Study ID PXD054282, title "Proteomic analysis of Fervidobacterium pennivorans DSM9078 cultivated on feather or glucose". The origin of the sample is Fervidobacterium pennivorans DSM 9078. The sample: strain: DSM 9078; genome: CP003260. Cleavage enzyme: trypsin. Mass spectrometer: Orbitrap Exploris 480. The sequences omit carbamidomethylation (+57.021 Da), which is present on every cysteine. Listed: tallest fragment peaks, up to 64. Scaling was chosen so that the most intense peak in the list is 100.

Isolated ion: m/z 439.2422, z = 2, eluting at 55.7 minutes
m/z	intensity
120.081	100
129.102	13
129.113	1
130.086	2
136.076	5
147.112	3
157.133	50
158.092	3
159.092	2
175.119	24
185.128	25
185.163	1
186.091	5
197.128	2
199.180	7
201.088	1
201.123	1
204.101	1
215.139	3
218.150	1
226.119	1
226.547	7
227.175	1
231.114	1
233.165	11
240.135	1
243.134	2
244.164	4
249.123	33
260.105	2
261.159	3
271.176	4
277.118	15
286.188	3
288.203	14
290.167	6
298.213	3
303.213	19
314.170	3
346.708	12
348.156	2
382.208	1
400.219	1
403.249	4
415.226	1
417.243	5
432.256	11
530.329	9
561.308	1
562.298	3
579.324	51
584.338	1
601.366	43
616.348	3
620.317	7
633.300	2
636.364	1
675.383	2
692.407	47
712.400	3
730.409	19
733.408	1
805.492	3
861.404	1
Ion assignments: 120.081 is imm(F); 129.113 is imm(R); 157.133 is internal AL-CO; 158.092 is y1-NH3; 175.119 is y1; 185.128 is internal AL; 201.088 is internal EA; 215.139 is internal LE-CO; 243.134 is internal LE; 249.123 is a2; 271.176 is y2-NH3; 277.118 is b2; 288.203 is y2; 314.170 is internal EAL; 348.156 is b3; 400.219 is y3-NH3; 417.243 is y3; 530.329 is y4; 584.338 is y5-NH3; 601.366 is y5; 712.400 is y6-H2O; 730.409 is y6
Ranked matches: {"FEALELR": "99%"}
Mods: none
Formula: C40H64N10O12
Error: -0.8 ppm
Intensity explained: 59%
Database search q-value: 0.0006
Protein match: Enolase (eno, H9UEN1)
Species: Fervidobacterium pennivorans